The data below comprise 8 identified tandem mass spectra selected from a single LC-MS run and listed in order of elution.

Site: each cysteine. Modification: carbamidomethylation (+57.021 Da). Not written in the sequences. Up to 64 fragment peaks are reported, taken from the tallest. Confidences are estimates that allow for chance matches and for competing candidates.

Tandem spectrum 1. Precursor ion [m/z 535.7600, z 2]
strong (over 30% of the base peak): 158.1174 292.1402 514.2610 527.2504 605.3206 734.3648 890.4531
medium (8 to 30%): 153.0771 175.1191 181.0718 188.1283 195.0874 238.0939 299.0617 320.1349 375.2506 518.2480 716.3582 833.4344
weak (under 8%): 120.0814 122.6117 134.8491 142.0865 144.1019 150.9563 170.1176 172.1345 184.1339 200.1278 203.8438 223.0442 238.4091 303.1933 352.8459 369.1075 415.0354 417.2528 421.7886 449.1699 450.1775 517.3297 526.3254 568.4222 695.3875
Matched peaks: 153.08 is a1, 175.12 is y1, 181.07 is b1, 238.09 is b2, 417.25 is y3, 527.25 is precursor-NH3²⁺, 605.32 is y5, 716.36 is y6-H2O, 734.36 is y6, 833.43 is y7, 890.45 is y8
Best candidate: [Carbamyl]-HGVESTLER
Estimated confidence: 0.90
Error: -9.1 ppm | Source protein: Eukaryotic translation initiation factor 4 gamma 1 (EIF4G1, Q04637)

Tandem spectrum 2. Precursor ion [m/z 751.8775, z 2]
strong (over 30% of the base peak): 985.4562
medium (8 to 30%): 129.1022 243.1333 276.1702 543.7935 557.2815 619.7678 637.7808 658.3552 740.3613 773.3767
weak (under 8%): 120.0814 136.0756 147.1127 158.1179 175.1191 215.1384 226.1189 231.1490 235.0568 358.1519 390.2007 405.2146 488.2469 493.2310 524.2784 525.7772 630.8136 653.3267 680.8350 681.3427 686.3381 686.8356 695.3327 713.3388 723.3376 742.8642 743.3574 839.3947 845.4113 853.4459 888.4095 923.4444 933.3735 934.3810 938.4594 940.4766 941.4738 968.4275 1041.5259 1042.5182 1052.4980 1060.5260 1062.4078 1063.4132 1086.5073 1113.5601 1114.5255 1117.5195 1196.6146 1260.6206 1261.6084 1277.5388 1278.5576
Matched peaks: 120.08 is imm. F, 175.12 is y1, 215.14 is a2, 243.13 is b2, 276.17 is int(FK), 390.20 is b3, 405.21 is int(Q[Deamidated]FK), 488.25 is y4, 493.23 is y9²⁺, 557.28 is y10²⁺, 630.81 is y11²⁺, 658.36 is y6, 686.34 is y12-H2O²⁺, 686.84 is y12-H2O²⁺ M+1, 695.33 is y12²⁺, 713.34 is b6-NH3, 742.86 is precursor-H2O²⁺, 743.36 is precursor-NH3²⁺, 773.38 is y7, 845.41 is b7, 888.41 is y8, 968.43 is y9-NH3, 985.46 is y9, 1113.56 is y10, 1260.62 is y11
Best candidate: IQ[Deamidated]FKPDDGISPER
Estimated confidence: 0.99
Error: -0.5 ppm | Source protein: Far upstream element-binding protein 3 (FUBP3, Q96I24)

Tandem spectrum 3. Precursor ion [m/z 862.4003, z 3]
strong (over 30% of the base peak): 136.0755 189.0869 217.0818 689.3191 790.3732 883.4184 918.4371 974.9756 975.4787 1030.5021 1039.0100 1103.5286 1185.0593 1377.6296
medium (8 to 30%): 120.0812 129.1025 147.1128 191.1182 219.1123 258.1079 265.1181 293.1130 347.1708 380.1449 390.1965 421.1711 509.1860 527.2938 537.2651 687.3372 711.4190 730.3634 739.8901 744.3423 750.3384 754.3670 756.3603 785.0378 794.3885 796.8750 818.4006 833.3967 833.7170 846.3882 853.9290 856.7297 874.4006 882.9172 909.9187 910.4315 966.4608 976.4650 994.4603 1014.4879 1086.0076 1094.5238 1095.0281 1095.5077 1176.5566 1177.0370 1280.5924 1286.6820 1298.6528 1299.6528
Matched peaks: 120.08 is imm. F, 129.10 is y1-H2O, 136.08 is imm. Y, 147.11 is y1, 189.09 is a2, 217.08 is b2, 258.11 is int(EQ), 265.12 is int(Q[Deamidated]Y-CO), 293.11 is int(Q[Deamidated]Y), 380.14 is b3, 390.20 is y3, 421.17 is int(YEQ), 509.19 is b4, 537.27 is y4, 754.37 is y12²⁺, 790.37 is y19³⁺, 794.39 is y6, 818.40 is y13²⁺, 856.73 is precursor-NH3³⁺, 874.40 is y14-NH3²⁺, 882.92 is y14²⁺, 883.42 is y14²⁺ M+1, 909.92 is y15-NH3²⁺, 918.44 is y15²⁺, 966.46 is y16-NH3²⁺, 974.98 is y16²⁺, 975.48 is y16²⁺ M+1, 994.46 is y8, 1030.50 is y17-NH3²⁺, 1039.01 is y17²⁺, 1094.52 is y18-H2O²⁺, 1095.03 is y18-H2O²⁺ M+1, 1103.53 is y18²⁺, 1176.56 is y19-NH3²⁺, 1185.06 is y19²⁺
Best candidate: SQ[Deamidated]YEQLAEQNRKDAEAWFNEK
Estimated confidence: 0.99
Error: -1.5 ppm | Source protein: Keratin, type I cytoskeletal 10 (KRT10, P13645)

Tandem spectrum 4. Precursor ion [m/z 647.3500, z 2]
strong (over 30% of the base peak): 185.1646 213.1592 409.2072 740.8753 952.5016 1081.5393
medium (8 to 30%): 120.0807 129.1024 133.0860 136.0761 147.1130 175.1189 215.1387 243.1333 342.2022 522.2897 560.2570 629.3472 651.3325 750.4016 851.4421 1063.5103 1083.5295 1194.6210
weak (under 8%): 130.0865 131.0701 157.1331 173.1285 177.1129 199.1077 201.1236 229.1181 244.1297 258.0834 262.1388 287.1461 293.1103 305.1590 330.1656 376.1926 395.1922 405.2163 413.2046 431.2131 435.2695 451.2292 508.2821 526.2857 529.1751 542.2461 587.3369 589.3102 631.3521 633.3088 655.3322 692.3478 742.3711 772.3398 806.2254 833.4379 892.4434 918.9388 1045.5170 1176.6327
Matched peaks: 120.08 is imm. F, 129.10 is y1-H2O, 130.09 is y1-NH3, 147.11 is y1, 173.13 is int(TV-CO), 185.16 is a2, 201.12 is int(TV), 213.16 is b2, 215.14 is int(LE-CO), 229.12 is int(VE), 243.13 is int(LE), 244.13 is y2-H2O, 262.14 is y2, 330.17 is int(TVE), 342.20 is b3, 409.21 is y3, 431.21 is int(ETTV), 522.29 is y4, 526.29 is b5-H2O, 651.33 is y5, 750.40 is y6, 833.44 is y7-H2O, 851.44 is y7, 952.50 is y8, 1081.54 is y9, 1194.62 is y10
Best candidate: VLETTVEIFN[Deamidated]K
Estimated confidence: 0.99
Error: -0.7 ppm | Source protein: Vacuolar protein sorting-associated protein 35 (VPS35, Q96QK1)

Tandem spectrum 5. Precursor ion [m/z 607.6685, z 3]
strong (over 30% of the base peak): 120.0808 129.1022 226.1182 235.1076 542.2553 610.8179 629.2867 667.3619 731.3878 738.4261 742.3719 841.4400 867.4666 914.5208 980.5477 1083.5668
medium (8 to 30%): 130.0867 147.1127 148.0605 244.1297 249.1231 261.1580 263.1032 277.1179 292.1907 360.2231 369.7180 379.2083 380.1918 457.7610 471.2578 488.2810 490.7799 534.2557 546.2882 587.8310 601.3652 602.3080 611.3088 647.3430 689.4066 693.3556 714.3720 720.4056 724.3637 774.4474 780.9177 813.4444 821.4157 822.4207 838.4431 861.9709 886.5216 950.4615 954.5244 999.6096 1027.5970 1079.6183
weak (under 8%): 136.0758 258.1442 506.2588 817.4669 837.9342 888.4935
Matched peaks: 129.10 is y1-H2O, 130.09 is y1-NH3, 147.11 is y1, 244.13 is y2-NH3, 261.16 is y2, 360.22 is y3, 369.72 is y6²⁺, 379.21 is int(HIQ), 380.19 is int(IEH), 471.26 is y4-NH3, 488.28 is y4, 490.78 is y8²⁺, 542.26 is b5, 601.37 is y5, 610.82 is b11²⁺, 629.29 is b6, 667.36 is b12²⁺, 714.37 is a7, 724.36 is b7-H2O, 731.39 is b13²⁺, 738.43 is y6, 742.37 is b7, 780.92 is b14²⁺, 837.93 is b15²⁺, 841.44 is b8, 867.47 is y7, 954.52 is b9, 980.55 is y8, 1079.62 is y9, 1083.57 is b10
Best candidate: [Acetyl]-GLDVDSLVIEHIQVNK
Estimated confidence: 0.90
Error: +8.6 ppm | Source protein: Large ribosomal subunit protein uL22 (RPL17, P18621)

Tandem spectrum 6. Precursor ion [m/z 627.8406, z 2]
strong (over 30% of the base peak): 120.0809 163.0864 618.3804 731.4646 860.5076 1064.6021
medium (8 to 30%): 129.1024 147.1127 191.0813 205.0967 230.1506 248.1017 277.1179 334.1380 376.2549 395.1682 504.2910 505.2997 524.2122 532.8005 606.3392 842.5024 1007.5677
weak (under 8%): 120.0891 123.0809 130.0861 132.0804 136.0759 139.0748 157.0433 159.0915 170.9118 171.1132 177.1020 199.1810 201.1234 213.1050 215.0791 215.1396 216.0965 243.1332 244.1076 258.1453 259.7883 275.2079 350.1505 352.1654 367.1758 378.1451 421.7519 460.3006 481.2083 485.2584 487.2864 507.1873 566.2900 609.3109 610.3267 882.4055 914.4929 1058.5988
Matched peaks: 120.08 is imm. F, 129.10 is y1-H2O, 130.09 is y1-NH3, 147.11 is y1, 163.09 is a1, 177.10 is int(GF-CO), 191.08 is b1, 205.10 is int(GF), 215.14 is int(EI-CO), 230.15 is int(TK), 243.13 is int(EI), 248.10 is b2, 275.21 is y2, 277.12 is int(FE), 334.14 is int(GFE), 367.18 is a3, 376.25 is y3, 395.17 is b3, 421.75 is y7-H2O²⁺, 485.26 is int(EIIE), 487.29 is y4-H2O, 504.29 is y8²⁺, 505.30 is y4, 524.21 is b4, 532.80 is y9²⁺, 618.38 is y5, 731.46 is y6, 842.50 is y7-H2O, 860.51 is y7, 1007.57 is y8, 1064.60 is y9
Best candidate: [Carbamyl]-FGFEIIETKK
Estimated confidence: 0.99
Error: +0.8 ppm | Source protein: N-alpha-acetyltransferase 50 (NAA50, Q9GZZ1)

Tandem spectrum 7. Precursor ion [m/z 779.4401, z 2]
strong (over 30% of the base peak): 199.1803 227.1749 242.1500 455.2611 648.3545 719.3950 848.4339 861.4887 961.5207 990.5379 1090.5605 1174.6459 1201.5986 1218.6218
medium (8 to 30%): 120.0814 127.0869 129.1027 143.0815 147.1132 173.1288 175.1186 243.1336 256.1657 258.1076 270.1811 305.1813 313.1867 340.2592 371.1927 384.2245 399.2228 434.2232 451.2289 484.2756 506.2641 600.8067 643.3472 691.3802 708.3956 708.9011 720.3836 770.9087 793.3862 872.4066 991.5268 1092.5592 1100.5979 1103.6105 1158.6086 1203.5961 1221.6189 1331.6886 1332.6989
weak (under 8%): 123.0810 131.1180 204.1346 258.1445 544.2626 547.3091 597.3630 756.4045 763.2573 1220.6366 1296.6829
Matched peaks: 129.10 is y1-H2O, 147.11 is y1, 199.18 is a2, 204.13 is y2, 227.17 is b2, 242.15 is int(LQ), 243.13 is int(Q[Deamidated]L), 258.11 is int(QQ[Deamidated]), 305.18 is y3, 340.26 is b3, 371.19 is int(LQQ[Deamidated]), 434.22 is y4, 484.28 is int(LLQQ[Deamidated]), 547.31 is y5, 597.36 is b5, 600.81 is y11-H2O²⁺, 648.35 is y6, 719.40 is y7, 848.43 is y8, 961.52 is y9, 1090.56 is y10, 1201.60 is y11-NH3, 1218.62 is y11
Best candidate: LLLQQ[Deamidated]LEATLETGK
Estimated confidence: 0.99
Error: -0.3 ppm | Source protein: N-alpha-acetyltransferase 25, NatB auxiliary subunit (NAA25, Q14CX7)

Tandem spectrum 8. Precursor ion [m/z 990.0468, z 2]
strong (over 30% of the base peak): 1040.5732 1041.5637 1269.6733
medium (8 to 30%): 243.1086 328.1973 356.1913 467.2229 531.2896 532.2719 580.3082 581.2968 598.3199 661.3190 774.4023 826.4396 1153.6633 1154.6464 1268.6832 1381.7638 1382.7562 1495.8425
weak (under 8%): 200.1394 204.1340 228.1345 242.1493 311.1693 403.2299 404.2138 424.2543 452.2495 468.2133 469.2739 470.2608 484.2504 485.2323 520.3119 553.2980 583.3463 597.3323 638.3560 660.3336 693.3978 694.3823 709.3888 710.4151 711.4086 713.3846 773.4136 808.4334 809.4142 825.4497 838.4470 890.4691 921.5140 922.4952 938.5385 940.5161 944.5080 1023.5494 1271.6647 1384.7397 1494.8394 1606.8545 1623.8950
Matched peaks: 200.14 is int(NI-CO), 204.13 is y2, 228.13 is int(NI), 242.15 is int(IQ), 243.11 is b3, 328.20 is a4, 356.19 is b4, 404.21 is y4, 467.22 is b5-NH3, 470.26 is int(QLLD), 484.25 is b5, 532.27 is y6, 580.31 is b6-NH3, 597.33 is b6, 661.32 is y7, 693.40 is b7-NH3, 710.42 is b7, 774.40 is y8, 808.43 is b8-NH3, 825.45 is b8, 921.51 is b9-NH3, 938.54 is b9, 944.51 is y10, 1023.55 is y11-H2O, 1041.56 is y11, 1154.65 is y12, 1269.67 is y13, 1382.76 is y14, 1495.84 is y15, 1606.85 is y16-NH3, 1623.90 is y16
Best candidate: GANIQLLDLPGIIEGAAQ[Deamidated]GK
Estimated confidence: 0.98
Error: +2.8 ppm | Source protein: Developmentally-regulated GTP-binding protein 2 (DRG2, P55039)

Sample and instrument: The sample analysed here came from Homo sapiens. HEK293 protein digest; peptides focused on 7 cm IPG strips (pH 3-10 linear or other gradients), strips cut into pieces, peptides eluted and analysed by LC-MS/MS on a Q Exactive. The sample: run type: fraction series; strain: HEK293; material: cells; fraction: 09. Digested with trypsin. Fragment ions were generated by HCD.